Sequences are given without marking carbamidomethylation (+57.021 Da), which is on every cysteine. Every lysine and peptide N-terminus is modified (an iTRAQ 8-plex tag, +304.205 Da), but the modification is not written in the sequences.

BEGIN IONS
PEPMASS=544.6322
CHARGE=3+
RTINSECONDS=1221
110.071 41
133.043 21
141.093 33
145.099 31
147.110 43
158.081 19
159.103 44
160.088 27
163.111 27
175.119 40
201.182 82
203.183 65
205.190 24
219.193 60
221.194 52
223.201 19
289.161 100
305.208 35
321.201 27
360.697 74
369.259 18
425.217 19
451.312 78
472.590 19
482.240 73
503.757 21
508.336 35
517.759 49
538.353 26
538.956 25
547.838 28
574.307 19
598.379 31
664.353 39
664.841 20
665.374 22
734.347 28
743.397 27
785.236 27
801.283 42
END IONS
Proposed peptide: RSGDENAFK (high, 98%)
Modified residues: only the fixed ones; Formula: C56[13C]14H114N20[15N]2O22; Theoretical neutral mass: 1630.8888 Da; Precursor error: -8.6 ppm; Bonds covered: 5 of 8; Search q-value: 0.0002; Termini: one end was not made by the enzyme; Residues whose order the peaks leave open: R1-D4
Peak labels:
305.208  tag ion
360.697  b4 2+
425.217  b5 2+
451.312  y1
482.240  b6 2+
517.759  b7 2+
538.956  precursor-NH3 3+
598.379  y2

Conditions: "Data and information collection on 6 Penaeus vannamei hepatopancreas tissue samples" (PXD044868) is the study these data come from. The specimen is from Penaeus vannamei. Sample conditions: material: hepatopancreas; treatment: white spot syndrome virus infection; time: 12 h post infection. Protease used: trypsin. Source instrument: Q Exactive HF.